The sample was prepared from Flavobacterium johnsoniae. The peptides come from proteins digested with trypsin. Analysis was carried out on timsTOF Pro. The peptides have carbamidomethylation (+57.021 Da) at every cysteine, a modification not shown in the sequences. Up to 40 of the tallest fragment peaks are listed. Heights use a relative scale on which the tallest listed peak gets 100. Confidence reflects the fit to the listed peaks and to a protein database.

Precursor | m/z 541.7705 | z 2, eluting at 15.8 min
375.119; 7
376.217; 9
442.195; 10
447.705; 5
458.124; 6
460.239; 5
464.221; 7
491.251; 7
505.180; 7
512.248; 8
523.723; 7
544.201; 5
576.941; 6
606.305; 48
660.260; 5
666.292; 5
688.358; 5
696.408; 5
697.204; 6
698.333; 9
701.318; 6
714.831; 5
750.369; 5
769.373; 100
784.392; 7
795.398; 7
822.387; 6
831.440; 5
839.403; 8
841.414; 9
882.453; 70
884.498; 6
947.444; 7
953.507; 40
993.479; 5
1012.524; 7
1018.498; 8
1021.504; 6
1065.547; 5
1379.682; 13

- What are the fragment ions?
  y3 +TQK (376.217), y5 +ET (606.305), y6 +Y (769.373), y7 +L (882.453), y4-NH3 (460.239), y8-H2O (993.479)

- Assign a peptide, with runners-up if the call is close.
  AELYETTQK
Match confidence: almost certain, 98%

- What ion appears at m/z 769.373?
  Peak at m/z 769.373, assigned y6: the last 6 residues (YETTQK), charge 1+.

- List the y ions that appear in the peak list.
  y3, y5, y6 and y7.

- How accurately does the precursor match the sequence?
  m/z (calc) = 541.7719; error = -2.5 ppm.

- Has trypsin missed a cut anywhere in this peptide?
  Zero missed sites.